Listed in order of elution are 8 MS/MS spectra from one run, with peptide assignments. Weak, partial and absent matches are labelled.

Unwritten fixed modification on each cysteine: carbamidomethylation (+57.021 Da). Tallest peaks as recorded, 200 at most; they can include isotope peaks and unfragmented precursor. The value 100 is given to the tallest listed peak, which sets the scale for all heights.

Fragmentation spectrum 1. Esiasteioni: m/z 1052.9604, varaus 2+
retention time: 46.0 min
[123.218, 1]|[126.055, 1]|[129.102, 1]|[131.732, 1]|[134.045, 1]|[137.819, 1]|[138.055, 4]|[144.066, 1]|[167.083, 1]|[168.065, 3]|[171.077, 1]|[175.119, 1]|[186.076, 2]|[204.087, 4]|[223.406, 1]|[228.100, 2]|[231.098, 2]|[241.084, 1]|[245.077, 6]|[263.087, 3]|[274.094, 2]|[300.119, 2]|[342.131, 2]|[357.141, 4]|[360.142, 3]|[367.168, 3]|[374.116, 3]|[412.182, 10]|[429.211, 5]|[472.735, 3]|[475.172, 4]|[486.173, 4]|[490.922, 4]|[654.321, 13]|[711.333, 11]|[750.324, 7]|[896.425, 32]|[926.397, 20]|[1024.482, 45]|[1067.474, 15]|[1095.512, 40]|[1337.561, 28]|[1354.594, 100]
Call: KGENPGAGGGAQAGSDIGSTEED via the M+1 peak (90%)
Identified fragments: [(134.045, "y1"), (231.098, "TE internal"), (245.077, "y2-18"), (263.087, "y2"), (342.131, "TEE-18 internal"), (360.142, "TEE internal"), (374.116, "y3-18"), (412.182, "b4-17"), (429.211, "b4"), (475.172, "y4-18"), (654.321, "b7"), (711.333, "b8"), (750.324, "y7"), (896.425, "b11"), (1024.482, "b12"), (1095.512, "b13"), (1337.561, "b16-17"), (1354.594, "b16")]

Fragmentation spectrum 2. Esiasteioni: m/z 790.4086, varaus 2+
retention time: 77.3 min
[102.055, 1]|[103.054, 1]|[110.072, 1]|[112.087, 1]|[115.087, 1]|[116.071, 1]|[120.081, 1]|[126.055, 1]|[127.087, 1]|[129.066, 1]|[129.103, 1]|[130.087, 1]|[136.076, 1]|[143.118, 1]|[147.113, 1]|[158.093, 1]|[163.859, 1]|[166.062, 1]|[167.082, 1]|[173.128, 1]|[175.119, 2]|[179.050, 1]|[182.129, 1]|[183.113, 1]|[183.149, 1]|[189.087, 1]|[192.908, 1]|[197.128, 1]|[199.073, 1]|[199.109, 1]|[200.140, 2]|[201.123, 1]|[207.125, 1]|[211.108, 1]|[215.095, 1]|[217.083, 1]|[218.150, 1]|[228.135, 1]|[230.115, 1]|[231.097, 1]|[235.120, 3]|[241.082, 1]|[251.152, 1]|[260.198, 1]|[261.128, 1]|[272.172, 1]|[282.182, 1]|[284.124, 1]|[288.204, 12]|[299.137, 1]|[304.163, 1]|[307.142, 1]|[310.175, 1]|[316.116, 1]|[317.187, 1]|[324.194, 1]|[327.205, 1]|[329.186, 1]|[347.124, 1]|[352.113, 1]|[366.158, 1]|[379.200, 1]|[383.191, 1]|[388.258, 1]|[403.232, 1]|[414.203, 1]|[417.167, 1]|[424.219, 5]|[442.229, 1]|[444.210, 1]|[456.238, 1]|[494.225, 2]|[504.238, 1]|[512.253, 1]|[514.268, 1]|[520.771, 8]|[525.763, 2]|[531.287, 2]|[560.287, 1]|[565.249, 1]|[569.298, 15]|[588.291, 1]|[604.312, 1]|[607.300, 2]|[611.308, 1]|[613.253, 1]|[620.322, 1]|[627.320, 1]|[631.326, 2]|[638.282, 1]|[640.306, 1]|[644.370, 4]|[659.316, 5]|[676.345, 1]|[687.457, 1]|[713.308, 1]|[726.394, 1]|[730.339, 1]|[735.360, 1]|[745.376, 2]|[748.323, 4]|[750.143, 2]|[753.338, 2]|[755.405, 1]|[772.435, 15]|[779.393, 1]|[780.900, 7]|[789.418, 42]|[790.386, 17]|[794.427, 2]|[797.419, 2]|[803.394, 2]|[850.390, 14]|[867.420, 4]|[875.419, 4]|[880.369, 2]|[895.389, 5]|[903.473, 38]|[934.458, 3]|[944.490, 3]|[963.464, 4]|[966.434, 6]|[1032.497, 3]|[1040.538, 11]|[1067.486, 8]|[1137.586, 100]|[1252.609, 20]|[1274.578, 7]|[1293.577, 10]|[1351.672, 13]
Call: QVVDPHMQLQDIR via the M+1 peak (99%)
Identified fragments: [(110.072, "imm. H"), (112.087, "imm. R-17"), (158.093, "y1-17"), (175.119, "y1"), (200.140, "a2"), (207.125, "PH-28 internal"), (211.108, "b2-17"), (228.135, "b2"), (235.120, "PH internal"), (288.204, "y2"), (310.175, "b3-17"), (327.205, "b3"), (366.158, "PHM internal"), (403.232, "y3"), (424.219, "b4-18"), (442.229, "b4"), (512.253, "y8-17(2+)"), (514.268, "y4-17"), (520.771, "y8(2+)"), (531.287, "y4"), (560.287, "y9-18(2+)"), (569.298, "y9(2+)"), (607.300, "PHMQL internal"), (644.370, "y5"), (659.316, "b6-17"), (676.345, "b6"), (735.360, "PHMQLQ internal"), (755.405, "y6-17"), (772.435, "y6"), (780.900, "parent-18(2+)"), (903.473, "y7"), (1040.538, "y8"), (1137.586, "y9"), (1252.609, "y10"), (1274.578, "b11-17"), (1351.672, "y11")]

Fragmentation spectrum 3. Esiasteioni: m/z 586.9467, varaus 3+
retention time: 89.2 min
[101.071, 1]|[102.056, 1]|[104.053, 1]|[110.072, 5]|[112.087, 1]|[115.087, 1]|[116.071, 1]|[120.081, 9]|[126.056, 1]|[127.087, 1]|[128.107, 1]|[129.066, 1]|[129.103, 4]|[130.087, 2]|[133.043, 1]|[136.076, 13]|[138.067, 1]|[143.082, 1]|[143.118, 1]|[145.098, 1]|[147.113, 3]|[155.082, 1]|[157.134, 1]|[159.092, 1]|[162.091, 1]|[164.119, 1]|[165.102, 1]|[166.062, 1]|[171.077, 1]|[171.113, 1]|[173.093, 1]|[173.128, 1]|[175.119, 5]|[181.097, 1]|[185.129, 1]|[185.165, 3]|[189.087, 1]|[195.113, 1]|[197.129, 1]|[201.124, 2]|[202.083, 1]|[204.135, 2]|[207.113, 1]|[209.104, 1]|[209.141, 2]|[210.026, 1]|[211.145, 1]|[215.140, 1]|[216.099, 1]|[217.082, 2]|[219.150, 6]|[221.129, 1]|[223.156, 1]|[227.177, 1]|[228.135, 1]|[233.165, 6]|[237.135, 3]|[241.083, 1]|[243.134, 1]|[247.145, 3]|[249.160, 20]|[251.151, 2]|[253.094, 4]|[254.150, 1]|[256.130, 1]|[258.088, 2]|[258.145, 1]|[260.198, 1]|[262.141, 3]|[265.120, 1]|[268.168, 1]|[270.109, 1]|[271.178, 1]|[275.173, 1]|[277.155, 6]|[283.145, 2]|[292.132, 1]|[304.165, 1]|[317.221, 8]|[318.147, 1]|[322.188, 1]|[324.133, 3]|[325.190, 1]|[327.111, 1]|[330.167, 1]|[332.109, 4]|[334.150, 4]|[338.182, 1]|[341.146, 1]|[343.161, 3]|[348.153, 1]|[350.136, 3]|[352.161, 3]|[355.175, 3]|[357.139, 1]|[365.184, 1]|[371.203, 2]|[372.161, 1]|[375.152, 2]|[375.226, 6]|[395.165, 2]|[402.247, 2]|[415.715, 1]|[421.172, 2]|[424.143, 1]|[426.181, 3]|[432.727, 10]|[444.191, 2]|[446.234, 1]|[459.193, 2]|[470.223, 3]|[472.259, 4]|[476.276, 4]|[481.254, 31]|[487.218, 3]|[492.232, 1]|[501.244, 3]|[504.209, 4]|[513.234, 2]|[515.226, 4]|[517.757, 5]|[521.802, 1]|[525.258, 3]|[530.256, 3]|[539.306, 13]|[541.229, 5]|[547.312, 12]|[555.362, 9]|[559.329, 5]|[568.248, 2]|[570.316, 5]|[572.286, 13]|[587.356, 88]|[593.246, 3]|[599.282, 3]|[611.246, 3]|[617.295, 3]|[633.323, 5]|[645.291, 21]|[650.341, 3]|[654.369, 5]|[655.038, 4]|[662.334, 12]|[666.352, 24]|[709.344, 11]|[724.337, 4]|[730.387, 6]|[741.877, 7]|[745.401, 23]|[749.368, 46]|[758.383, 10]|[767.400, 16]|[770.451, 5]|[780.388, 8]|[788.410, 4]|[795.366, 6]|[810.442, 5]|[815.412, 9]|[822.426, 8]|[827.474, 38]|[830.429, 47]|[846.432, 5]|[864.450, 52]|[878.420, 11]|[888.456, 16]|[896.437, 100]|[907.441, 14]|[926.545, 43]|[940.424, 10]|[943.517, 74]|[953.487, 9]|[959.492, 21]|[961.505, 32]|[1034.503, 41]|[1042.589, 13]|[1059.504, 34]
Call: DHAASELPDLHAYYR via the M+1 peak (70%)
Identified fragments: [(102.056, "imm. E"), (110.072, "imm. H"), (112.087, "imm. R-17"), (136.076, "imm. Y"), (175.119, "y1"), (253.094, "b2"), (324.133, "b3"), (338.182, "y2"), (355.175, "y5(2+)"), (395.165, "b4"), (501.244, "y3"), (517.757, "y8(2+)"), (525.258, "b10(2+)"), (572.286, "y4"), (611.246, "b6"), (709.344, "y5"), (724.337, "b7"), (822.426, "y6"), (1034.503, "y8")]

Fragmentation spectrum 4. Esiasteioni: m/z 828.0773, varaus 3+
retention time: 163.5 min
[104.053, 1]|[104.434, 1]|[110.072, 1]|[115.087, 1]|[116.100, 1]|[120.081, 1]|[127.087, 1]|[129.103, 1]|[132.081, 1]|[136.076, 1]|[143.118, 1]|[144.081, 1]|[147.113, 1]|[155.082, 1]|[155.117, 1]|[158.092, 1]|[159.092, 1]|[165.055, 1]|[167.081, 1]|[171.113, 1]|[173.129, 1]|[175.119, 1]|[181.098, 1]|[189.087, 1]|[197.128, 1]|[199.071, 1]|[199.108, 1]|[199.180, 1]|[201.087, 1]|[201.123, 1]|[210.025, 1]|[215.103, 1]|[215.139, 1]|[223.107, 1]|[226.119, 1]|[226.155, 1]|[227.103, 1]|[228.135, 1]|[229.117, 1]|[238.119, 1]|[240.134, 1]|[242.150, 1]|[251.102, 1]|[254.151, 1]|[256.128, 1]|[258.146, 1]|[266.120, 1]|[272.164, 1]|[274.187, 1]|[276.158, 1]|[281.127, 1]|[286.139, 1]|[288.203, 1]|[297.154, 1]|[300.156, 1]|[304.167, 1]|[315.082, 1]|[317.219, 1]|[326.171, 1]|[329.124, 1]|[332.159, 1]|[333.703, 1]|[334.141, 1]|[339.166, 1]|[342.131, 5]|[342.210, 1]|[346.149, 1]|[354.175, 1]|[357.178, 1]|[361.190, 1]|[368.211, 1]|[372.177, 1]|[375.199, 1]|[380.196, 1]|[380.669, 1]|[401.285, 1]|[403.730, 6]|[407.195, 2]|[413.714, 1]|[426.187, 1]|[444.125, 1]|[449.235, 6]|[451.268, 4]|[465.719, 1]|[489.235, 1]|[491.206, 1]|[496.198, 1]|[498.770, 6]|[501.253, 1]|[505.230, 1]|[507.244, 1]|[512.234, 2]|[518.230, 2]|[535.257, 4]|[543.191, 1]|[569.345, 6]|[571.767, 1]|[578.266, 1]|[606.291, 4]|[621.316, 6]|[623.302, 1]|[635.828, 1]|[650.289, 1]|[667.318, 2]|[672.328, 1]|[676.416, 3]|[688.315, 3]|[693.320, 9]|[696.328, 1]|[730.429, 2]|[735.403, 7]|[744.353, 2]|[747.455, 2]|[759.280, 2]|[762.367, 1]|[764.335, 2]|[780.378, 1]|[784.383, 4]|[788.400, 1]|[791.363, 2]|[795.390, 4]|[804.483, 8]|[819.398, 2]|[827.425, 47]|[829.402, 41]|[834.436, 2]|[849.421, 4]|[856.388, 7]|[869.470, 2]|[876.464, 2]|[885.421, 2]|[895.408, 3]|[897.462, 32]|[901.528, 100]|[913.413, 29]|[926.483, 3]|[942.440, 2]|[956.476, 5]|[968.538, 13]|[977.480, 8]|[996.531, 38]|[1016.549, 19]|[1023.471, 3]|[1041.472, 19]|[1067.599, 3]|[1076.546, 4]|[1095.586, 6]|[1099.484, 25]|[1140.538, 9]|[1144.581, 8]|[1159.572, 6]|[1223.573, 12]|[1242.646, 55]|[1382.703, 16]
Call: RLVEAPCAVVASEWGYSAQMEK via the M+1 peak (99%)
Identified fragments: [(104.053, "imm. M"), (127.087, "b2-17(2+)"), (129.103, "y1-18"), (136.076, "imm. Y"), (147.113, "y1"), (159.092, "imm. W"), (258.146, "y2-18"), (276.158, "y2"), (300.156, "VEA internal"), (333.703, "b6(2+)"), (407.195, "y3"), (413.714, "b7(2+)"), (449.235, "b8(2+)"), (498.770, "b9(2+)"), (518.230, "y4-17"), (535.257, "y4"), (569.345, "b5"), (606.291, "y5"), (693.320, "y6"), (819.398, "y15-18(2+)"), (856.388, "y7"), (869.470, "a8"), (895.408, "y8-18"), (897.462, "b8"), (913.413, "y8"), (968.538, "a9"), (996.531, "b9"), (1067.599, "a10"), (1095.586, "b10"), (1099.484, "y9"), (1382.703, "b13")]

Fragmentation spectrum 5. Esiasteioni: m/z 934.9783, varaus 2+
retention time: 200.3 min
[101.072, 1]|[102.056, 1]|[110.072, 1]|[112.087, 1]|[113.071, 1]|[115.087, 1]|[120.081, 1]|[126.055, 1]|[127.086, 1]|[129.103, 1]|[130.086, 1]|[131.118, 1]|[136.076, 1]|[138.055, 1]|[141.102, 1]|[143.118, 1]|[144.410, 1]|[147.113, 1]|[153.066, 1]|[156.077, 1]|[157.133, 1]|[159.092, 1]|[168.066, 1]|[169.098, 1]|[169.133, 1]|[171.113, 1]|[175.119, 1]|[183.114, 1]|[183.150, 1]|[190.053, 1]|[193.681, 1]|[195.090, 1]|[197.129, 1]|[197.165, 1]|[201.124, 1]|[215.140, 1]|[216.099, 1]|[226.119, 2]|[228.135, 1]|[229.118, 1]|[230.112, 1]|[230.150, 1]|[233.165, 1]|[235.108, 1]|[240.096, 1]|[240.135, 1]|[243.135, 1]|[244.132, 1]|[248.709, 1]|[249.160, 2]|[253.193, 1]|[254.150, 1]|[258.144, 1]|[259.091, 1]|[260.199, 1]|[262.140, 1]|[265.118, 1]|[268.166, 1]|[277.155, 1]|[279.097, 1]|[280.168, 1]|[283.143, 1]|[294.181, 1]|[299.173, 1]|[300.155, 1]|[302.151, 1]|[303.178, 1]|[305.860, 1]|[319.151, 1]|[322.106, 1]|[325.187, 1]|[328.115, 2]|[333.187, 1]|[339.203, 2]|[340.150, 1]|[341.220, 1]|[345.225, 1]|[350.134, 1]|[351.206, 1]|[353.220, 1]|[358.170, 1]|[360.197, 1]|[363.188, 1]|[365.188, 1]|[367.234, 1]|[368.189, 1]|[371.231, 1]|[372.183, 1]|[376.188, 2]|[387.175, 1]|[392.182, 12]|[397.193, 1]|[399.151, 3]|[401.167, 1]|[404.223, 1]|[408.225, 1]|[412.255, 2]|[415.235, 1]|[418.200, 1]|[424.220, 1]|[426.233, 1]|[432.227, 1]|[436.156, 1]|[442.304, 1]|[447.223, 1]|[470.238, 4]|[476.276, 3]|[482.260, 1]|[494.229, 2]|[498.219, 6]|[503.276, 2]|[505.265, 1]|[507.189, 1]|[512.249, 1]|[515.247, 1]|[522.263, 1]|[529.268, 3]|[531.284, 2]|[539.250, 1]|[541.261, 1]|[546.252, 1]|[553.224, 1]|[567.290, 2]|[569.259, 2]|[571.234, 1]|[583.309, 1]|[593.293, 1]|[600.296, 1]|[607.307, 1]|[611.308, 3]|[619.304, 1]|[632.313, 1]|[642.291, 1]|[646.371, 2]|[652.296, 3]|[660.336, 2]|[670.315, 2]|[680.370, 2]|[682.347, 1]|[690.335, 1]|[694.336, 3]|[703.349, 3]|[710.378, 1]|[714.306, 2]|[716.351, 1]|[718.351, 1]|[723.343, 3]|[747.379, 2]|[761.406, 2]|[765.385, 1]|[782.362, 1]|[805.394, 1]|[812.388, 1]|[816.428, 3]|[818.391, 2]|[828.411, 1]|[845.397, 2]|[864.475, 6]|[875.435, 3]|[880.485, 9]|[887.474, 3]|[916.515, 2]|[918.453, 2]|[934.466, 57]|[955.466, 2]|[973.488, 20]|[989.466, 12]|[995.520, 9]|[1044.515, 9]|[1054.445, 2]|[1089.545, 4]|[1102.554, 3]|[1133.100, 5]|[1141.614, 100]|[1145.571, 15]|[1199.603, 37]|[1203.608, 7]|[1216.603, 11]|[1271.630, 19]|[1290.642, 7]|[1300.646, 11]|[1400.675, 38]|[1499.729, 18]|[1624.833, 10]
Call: IYDLFATAPDDAVLTKD via the M+1 peak (99%)
Identified fragments: [(120.081, "imm. F"), (136.076, "imm. Y"), (244.132, "y2-18"), (249.160, "a2"), (262.140, "y2"), (277.155, "b2"), (328.115, "PDD internal"), (363.188, "y3"), (376.188, "DLF internal"), (392.182, "b3"), (399.151, "APDD internal"), (401.167, "DDAV internal"), (442.304, "VLTK internal"), (447.223, "DLFA internal"), (476.276, "y4"), (498.219, "PDDAV internal"), (505.265, "b4"), (539.250, "YDLF internal"), (600.296, "y12-17(2+)"), (611.308, "PDDAVL internal"), (646.371, "y6"), (682.347, "y13(2+)"), (761.406, "y7"), (934.466, "parent(2+)"), (955.466, "y9-18"), (973.488, "y9"), (1044.515, "y10"), (1145.571, "y11"), (1216.603, "y12")]

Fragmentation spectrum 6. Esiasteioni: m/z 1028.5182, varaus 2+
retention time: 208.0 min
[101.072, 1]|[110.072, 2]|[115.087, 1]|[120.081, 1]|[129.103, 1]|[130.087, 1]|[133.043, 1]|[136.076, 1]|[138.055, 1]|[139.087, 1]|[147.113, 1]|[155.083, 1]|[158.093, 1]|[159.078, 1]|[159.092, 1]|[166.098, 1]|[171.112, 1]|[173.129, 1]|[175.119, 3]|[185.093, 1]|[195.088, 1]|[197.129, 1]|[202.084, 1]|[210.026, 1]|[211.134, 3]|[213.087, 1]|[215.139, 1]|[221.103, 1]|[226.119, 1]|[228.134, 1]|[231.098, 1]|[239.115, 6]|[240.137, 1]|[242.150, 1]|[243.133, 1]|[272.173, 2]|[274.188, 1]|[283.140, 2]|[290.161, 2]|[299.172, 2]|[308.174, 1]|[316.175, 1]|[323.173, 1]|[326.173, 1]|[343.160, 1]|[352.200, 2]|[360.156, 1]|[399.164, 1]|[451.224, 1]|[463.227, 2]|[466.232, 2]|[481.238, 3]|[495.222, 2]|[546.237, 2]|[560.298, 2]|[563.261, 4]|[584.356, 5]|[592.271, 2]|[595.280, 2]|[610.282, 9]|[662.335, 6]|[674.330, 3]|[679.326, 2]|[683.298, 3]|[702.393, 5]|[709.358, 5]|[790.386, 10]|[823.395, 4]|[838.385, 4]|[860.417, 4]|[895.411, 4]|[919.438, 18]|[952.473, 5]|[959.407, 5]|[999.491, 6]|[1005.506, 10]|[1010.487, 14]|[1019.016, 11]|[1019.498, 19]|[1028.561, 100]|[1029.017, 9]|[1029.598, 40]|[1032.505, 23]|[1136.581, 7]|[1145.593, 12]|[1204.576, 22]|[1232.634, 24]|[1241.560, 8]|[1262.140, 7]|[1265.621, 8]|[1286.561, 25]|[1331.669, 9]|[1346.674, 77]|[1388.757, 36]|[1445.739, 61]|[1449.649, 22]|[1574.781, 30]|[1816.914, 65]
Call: HTLEEVNSILEQVCEVR via the M+1 peak (99%)
Identified fragments: [(101.072, "imm. Q"), (110.072, "imm. H"), (133.043, "imm. C(cam)"), (158.093, "y1-17"), (175.119, "y1"), (197.129, "TL-18 internal"), (202.084, "NS internal"), (215.139, "TL internal"), (221.103, "b2-18"), (228.134, "QV internal"), (239.115, "b2"), (243.133, "LE internal"), (274.188, "y2"), (343.160, "EVN internal"), (352.200, "b3"), (463.227, "b4-18"), (481.238, "b4"), (546.237, "y4-17"), (563.261, "y4"), (592.271, "b5-18"), (610.282, "b5"), (662.335, "y5"), (709.358, "b6"), (790.386, "y6"), (823.395, "b7"), (919.438, "y7"), (1005.506, "b9-18"), (1019.016, "parent-18(2+)"), (1019.498, "parent-17(2+)"), (1032.505, "y8"), (1136.581, "b10"), (1145.593, "y9"), (1232.634, "y10"), (1265.621, "b11"), (1346.674, "y11"), (1445.739, "y12"), (1574.781, "y13"), (1816.914, "y15")]

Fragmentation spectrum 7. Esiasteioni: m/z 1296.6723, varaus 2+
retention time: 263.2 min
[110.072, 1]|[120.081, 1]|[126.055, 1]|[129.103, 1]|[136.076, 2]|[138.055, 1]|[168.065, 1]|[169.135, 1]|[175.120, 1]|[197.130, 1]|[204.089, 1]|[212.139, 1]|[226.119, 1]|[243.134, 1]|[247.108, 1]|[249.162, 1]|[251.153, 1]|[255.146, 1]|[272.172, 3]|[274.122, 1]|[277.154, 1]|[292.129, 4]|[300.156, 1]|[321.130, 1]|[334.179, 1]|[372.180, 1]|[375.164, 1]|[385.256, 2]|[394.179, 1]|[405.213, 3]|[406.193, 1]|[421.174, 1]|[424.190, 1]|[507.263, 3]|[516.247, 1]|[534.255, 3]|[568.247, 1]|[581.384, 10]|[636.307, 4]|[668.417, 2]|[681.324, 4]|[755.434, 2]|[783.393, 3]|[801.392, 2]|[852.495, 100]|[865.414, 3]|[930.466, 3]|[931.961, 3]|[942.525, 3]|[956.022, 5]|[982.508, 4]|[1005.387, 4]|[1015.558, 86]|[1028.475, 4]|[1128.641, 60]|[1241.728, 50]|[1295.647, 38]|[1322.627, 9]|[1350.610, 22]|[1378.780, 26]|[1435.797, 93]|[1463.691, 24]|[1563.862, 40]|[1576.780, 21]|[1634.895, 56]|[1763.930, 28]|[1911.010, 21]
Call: GAYLEFFEAQGHLIYPSSPVIPR via the M+1 peak (99%)
Identified fragments: [(110.072, "imm. H"), (120.081, "imm. F"), (136.076, "imm. Y"), (169.135, "PV-28 internal"), (175.120, "y1"), (197.130, "PV internal"), (243.134, "LE internal"), (249.162, "YL-28 internal"), (255.146, "y2-17"), (272.172, "y2"), (274.122, "b3-18"), (277.154, "YL internal"), (292.129, "b3"), (385.256, "y3"), (405.213, "b4"), (424.190, "EFF internal"), (516.247, "b5-18"), (534.255, "b5"), (581.384, "y5"), (668.417, "y6"), (681.324, "b6"), (755.434, "y7"), (852.495, "y8"), (956.022, "y17(2+)"), (1015.558, "y9"), (1028.475, "b9"), (1128.641, "y10"), (1241.728, "y11"), (1350.610, "b12"), (1378.780, "y12"), (1435.797, "y13"), (1463.691, "b13"), (1563.862, "y14"), (1576.780, "b14"), (1634.895, "y15"), (1763.930, "y16"), (1911.010, "y17")]

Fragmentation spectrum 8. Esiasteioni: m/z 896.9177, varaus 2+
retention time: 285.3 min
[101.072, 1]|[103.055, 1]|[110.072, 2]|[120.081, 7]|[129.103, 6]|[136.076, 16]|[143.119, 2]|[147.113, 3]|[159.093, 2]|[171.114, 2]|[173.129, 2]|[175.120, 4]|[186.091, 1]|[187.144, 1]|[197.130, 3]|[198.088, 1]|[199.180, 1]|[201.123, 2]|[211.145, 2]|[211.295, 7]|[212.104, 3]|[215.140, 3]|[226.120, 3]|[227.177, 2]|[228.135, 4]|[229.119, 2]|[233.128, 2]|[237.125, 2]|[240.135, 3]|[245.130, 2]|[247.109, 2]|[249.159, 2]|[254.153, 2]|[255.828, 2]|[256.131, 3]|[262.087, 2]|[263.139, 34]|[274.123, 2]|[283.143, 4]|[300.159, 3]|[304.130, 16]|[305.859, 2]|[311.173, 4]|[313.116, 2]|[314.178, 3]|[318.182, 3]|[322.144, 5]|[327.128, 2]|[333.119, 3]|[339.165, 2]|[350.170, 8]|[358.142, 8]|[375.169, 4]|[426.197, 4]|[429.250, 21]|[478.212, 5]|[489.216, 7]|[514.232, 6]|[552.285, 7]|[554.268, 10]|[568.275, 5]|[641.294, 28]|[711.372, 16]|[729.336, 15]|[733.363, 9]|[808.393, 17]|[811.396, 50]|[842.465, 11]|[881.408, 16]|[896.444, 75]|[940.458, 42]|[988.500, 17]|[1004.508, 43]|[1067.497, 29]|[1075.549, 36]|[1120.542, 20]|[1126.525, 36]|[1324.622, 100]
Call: GTYFPTWEGLFW[Dioxidation]EK (85%)
Identified fragments: [(120.081, "imm. F"), (129.103, "y1-18"), (136.076, "imm. Y"), (143.119, "GL-28 internal"), (147.113, "y1"), (159.093, "imm. W"), (171.114, "GL internal"), (245.130, "FP internal"), (300.159, "EGL internal"), (304.130, "b3-18"), (318.182, "GLF internal"), (322.144, "b3"), (514.232, "PTWE internal"), (641.294, "y4"), (811.396, "y6"), (940.458, "y7"), (1126.525, "y8"), (1324.622, "y10")]

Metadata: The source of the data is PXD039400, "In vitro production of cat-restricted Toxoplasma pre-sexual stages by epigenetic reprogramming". The study's record names Homo sapiens and Toxoplasma gondii RH. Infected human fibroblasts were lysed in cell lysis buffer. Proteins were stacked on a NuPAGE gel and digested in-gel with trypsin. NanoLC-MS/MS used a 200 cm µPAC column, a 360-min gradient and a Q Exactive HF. Sample conditions: strain: RH AP2XII-1 mAID / AP2XI-2 mAID; material: infected human foreskin fibroblast cells; genotype: AP2XII-1 and AP2XI-2 conditional double knockdown (auxin-inducible degron); treatment: indole-3-acetic acid (AP2 depletion); time: 48 h; medium: DMEM with 10% fetal bovine serum. Digest: trypsin. The instrument was Q Exactive HF.